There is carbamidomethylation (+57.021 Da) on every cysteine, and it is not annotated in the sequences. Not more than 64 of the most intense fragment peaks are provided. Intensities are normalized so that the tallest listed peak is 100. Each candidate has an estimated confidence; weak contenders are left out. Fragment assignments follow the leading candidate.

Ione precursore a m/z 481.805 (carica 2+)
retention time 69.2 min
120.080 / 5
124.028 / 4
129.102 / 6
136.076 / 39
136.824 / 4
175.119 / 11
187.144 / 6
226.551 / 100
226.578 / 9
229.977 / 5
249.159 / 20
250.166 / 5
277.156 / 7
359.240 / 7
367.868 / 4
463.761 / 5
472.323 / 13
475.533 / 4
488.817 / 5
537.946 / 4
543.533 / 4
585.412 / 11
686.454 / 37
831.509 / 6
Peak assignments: y1 +R = 175.119, y3 +AL = 359.240, y4 +I = 472.323, y5 +L = 585.412, y6 +T = 686.454, b2 +LY = 277.156, y7-H2O = 831.509, a2 = 249.159, Y immonium = 136.076
Putative peptide: LYTLIALR (secure)
Monoisotopic mass: 961.5961 Da
Intensity explained: 47%
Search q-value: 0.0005

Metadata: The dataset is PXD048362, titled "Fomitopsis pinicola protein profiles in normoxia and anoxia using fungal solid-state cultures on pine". The sample was sourced from Fomitopsis pinicola. Proteins were digested with trypsin. Measurements were performed with Orbitrap Exploris 480 as the instrument.